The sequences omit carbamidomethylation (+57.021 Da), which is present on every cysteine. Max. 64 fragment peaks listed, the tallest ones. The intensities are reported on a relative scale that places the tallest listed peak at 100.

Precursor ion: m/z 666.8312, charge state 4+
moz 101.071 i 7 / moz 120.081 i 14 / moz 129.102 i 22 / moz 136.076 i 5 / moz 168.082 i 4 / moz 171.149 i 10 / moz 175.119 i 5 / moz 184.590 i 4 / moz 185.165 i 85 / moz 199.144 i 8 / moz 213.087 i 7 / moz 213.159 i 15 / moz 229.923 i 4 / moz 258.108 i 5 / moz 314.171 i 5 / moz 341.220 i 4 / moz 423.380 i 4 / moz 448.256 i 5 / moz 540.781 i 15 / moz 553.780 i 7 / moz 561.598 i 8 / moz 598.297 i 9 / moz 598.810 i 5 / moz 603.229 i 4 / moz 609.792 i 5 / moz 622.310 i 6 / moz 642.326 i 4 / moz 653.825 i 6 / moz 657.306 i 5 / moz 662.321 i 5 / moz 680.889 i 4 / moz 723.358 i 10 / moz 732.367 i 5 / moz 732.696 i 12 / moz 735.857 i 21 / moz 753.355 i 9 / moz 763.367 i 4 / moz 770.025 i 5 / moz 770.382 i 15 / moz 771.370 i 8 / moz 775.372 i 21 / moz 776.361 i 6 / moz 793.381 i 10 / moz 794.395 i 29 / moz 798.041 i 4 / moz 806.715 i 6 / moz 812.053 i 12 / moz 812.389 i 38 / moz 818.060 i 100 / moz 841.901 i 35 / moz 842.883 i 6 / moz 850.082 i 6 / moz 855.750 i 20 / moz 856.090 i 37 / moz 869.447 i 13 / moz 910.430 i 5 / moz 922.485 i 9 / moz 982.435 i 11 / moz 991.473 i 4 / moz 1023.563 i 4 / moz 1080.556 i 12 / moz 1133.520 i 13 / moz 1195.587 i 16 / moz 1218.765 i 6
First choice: VIQEGRGELPDFQDGTKATFHYR [0.99]
PTMs: none; Elemental formula: C118H178N34O37; Share of listed intensity explained: 73%; Protein match: AH receptor-interacting protein (AIP, O00170); Protein's organism: Homo sapiens; Residues the ladder does not order: G5-R6, G7-E8, G15-T16, F20-Y22
Marked peaks: y21+++ at 818.06, a2+ at 185.17, b15-H2O++ at 812.39, y22+++ M+1 at 856.09, y14++ at 841.90, y6+ at 794.40, y20+++ at 775.37, y12++ at 735.86, y22+++ at 855.75, y10+ at 1195.59, y9++ at 540.78, b2+ at 213.16, immonium F at 120.08, b8+ at 869.45, y19+++ M+1 at 732.70, y9+ at 1080.56, y5+ at 723.36, y13++ at 793.38, y7+ at 922.49, y10++ at 598.30, y14+++ at 561.60, int PD at 213.09, immonium Q at 101.07, y4+ at 622.31, y11++ at 662.32, immonium Y at 136.08, int KATF at 448.26, y19+++ at 732.37, int QE at 258.11, y1+ at 175.12, b3+ at 341.22, y17++ at 991.47

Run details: The sample was sourced from Homo sapiens. Proteins were digested with trypsin. The experiment used HCD for fragmentation.